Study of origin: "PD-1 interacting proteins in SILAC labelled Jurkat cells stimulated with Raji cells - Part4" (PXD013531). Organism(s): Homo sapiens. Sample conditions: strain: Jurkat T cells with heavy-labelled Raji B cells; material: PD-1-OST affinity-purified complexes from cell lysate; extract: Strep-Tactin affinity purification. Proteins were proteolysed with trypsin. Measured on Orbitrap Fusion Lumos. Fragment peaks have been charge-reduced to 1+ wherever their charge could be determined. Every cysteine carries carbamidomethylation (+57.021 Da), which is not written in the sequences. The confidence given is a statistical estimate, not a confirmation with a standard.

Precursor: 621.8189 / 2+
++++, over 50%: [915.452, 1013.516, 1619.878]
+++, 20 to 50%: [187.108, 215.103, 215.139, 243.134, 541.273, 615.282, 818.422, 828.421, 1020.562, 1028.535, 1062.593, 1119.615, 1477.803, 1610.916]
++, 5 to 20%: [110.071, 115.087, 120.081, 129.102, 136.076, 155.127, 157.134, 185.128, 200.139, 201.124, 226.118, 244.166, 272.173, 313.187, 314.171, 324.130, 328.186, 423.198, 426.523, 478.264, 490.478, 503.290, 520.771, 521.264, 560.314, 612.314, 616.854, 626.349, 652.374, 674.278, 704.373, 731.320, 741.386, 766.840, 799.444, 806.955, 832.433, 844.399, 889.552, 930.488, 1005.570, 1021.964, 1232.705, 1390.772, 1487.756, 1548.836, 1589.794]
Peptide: DVLSSSLEEQK[+8.0142] (prob. 99%)
Molecular formula: C45[13C]6H87N11[15N]2O22; Monoisotopic mass: 1241.6231 Da; Precursor error: +0.2 ppm; Intensity explained: 24%; Bond coverage: 6 of 10; Protein: Thyroid receptor-interacting protein 11 (TRIP11, Q15643); Residues: 794-804; Protein's organism: Homo sapiens; Observed mass: 1241.623 Da; Stretches of unproven order: D1-V2, S6-L7, E8-Q10
Labelled peaks: y(1) = 155.13, y(4) = 541.27, y(6) = 741.39, y(7) = 828.42, y(8) = 915.45, y(9) = 1028.54, b(2) = 215.10, b(3) = 328.19, a(2) = 187.11